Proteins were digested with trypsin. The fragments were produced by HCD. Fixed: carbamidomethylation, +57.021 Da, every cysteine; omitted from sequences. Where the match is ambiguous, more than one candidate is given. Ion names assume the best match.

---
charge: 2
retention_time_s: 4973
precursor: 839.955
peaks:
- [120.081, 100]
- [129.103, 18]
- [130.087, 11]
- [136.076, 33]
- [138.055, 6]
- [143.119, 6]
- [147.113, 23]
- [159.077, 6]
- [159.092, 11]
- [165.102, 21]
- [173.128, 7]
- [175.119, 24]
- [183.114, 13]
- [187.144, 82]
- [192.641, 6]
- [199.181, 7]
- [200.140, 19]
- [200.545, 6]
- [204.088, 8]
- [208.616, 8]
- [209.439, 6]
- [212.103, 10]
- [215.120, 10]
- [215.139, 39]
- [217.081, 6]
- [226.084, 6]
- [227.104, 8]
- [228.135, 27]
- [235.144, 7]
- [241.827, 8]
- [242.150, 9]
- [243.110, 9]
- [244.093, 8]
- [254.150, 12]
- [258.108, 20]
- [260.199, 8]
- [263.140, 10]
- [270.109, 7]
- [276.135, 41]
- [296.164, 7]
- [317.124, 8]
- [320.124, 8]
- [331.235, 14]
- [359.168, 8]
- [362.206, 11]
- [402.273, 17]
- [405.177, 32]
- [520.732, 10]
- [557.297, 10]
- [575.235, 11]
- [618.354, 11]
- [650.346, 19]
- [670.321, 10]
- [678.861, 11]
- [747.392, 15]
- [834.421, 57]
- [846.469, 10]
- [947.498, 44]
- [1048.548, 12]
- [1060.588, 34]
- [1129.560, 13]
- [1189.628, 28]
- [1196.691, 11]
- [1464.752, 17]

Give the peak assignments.
- y1 +K, 147.113
- y2 +I, 260.199
- y3 +A, 331.235
- y4 +A, 402.273
- y6 +TD, 618.354
- y7 +E, 747.392
- y8 +S, 834.421
- y9 +I, 947.498
- y10 +I, 1060.588
- y11 +E, 1189.628
- y13 +FQ, 1464.752
- b2 +TI, 215.139
- b3 +F, 362.206
- y1-18, 129.103
- y1-17, 130.087
- y12-18^2, 650.346
- a2, 187.144
- internal SE, 217.081
- internal QE, 258.108
- internal FQ, 276.135
- internal FQE, 405.177
- immonium F, 120.081

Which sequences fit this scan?
TIFQEIISETDAAIK
Posterior probability: 90%